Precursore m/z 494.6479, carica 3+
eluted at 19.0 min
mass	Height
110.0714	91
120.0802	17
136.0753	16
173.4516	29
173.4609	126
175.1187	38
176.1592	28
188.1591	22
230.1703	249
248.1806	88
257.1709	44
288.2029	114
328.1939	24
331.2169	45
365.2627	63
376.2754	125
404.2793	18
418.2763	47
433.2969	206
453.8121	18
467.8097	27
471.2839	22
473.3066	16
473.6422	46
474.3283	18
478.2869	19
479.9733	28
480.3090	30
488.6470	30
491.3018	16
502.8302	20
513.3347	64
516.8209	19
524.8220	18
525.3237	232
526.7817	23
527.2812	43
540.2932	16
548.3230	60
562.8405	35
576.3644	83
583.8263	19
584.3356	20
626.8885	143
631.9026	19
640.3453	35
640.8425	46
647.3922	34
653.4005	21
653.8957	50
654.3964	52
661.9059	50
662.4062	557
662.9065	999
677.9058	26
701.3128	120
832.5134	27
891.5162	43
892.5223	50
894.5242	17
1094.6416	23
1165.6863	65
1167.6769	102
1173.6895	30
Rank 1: [+229.1629]-TFK[+229.1629]VDGK[+229.1629]
Certainty: 0.99
Modifications: a TMT 6/10/11-plex tag on the N-terminus, a TMT 6/10/11-plex tag on K3 and a TMT 6/10/11-plex tag on K7 | Elemental formula: C60[13C]12H119N12[15N]3O17 | Precursor error: -0.2 ppm | Cleavages seen: 6 of 6 | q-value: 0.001 | Residues whose order the peaks leave open: none
Ions assigned: 120.0802 imm(F), 230.1703 whole tag, 331.2169 b1, 376.2754 y1, 418.2763 b3²⁺, 433.2969 y2, 467.8097 b4²⁺, 478.2869 b2, 488.6470 precursor-H2O³⁺, 502.8302 y5²⁺, 525.3237 b5²⁺, 548.3230 y3, 576.3644 y6²⁺, 647.3922 y4

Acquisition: The sample was sourced from Homo sapiens. Sample conditions: material: sperm from semen; clinical group: normal. Proteolysis was carried out with trypsin. Instrument and fragmentation method: Orbitrap Fusion, HCD.